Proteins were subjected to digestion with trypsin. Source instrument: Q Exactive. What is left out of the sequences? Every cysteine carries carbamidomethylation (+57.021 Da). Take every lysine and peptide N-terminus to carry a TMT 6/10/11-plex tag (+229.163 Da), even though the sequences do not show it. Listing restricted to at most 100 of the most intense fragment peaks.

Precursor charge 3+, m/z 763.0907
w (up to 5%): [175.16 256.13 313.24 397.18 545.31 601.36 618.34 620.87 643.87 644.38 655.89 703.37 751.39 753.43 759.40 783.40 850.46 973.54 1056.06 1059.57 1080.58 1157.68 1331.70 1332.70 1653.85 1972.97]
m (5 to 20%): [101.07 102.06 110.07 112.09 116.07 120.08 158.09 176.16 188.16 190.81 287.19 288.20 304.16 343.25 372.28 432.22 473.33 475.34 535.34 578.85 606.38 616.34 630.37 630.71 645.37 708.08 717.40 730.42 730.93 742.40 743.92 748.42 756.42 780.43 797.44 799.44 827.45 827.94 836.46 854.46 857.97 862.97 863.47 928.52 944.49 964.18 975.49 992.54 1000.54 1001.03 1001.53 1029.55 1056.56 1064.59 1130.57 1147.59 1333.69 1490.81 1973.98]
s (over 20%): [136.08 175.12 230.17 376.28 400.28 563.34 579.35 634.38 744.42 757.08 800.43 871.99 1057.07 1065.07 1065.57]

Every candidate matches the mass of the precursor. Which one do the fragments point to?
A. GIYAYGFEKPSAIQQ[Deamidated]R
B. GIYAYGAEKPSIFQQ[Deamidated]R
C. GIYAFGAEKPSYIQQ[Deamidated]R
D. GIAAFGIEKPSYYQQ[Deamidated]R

Candidate A: GIYAYGFEKPSAIQQ[Deamidated]R.

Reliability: secure
Peak labels:
mz,ion
101.07,immonium Q
102.06,immonium E
112.09,immonium R-NH3
120.08,immonium F
136.08,immonium Y
158.09,y1-NH3
175.12,y1
230.17,tag ion
256.13,internal PSA
287.19,b1
304.16,y2
372.28,a2
400.28,b2
432.22,y3
535.34,a3
545.31,y4
563.34,b3
579.35,y8^2
606.38,a4
616.34,y5
634.38,b4
643.87,y9^2
703.37,y6
717.40,y10^2
744.42,b9^2
757.08,precursor-H2O^3
783.40,y7-NH3
797.44,b5
800.43,y7
827.45,y12^2
827.94,b11-NH3^2
836.46,b11^2
854.46,b6
862.97,y13^2
863.47,b12-NH3^2
871.99,b12^2
928.52,b13^2
944.49,y14^2
973.54,a7
992.54,b14^2
1001.03,y15^2
1001.53,b7
1057.07,b15^2
1130.57,b8
1157.68,y8
1490.81,y11